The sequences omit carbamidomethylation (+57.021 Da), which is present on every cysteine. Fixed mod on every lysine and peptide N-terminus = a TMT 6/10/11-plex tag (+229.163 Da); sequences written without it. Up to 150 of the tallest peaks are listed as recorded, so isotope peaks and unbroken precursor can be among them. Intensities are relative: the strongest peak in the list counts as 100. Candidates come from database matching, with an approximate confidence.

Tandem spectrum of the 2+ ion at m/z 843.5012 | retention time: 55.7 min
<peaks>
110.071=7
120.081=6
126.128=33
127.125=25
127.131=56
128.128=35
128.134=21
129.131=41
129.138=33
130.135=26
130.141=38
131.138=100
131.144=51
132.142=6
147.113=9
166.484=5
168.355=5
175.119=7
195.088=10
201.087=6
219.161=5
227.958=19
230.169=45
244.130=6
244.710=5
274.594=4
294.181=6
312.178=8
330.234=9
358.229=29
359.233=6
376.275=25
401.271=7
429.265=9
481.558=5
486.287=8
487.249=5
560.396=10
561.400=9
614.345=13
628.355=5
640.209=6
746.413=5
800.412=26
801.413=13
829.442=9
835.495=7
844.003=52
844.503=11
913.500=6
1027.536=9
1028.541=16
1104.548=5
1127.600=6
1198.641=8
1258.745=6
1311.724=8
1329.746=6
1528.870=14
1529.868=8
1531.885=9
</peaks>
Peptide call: QAGQADINVAIK
P(correct): 99%
Modifications: only the fixed ones | Molecular formula: C68[13C]8H130N18[15N]2O22 | Calculated mass: 1684.9878 Da | Mass error: +0.0 ppm | Intensity explained: 69% | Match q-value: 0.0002 | Protein's organism: Drosophila melanogaster | Observed mass: 1684.988 Da | Order not fixed by the main ion series: A5-D6, A10-I11
Annotated peaks: 126.13 [tag reporter] | 127.13 [tag reporter] | 127.13 [tag reporter] | 128.13 [tag reporter] | 128.13 [tag reporter] | 129.13 [tag reporter] | 129.14 [tag reporter] | 130.14 [tag reporter] | 130.14 [tag reporter] | 131.14 [tag reporter] | 131.14 [tag reporter] | 132.14 [tag reporter iso1] | 230.17 [whole tag] | 330.23 [a1] | 358.23 [b1] | 359.23 [b1 iso1] | 376.28 [y1] | 401.27 [a2] | 429.27 [b2] | 486.29 [b3] | 560.40 [y3] | 614.35 [b4] | 800.41 [b6] | 801.41 [b6 iso1] | 913.50 [b7] | 1027.54 [b8]

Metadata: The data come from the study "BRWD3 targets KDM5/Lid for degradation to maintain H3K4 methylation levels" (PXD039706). Sampled organism(s): Drosophila melanogaster. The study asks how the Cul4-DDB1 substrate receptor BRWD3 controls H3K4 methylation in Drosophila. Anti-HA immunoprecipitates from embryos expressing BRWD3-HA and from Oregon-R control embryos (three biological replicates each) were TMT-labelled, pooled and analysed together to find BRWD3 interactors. Sample conditions: material: embryos; time: 18-24 h after egg laying; extract: anti-HA immunoprecipitation; mixed conditions: BRWD3-HA IP and Oregon-R control IP, 3 replicates each. The peptides come from proteins digested with trypsin. MS/MS on Orbitrap Fusion, fragmentation by HCD.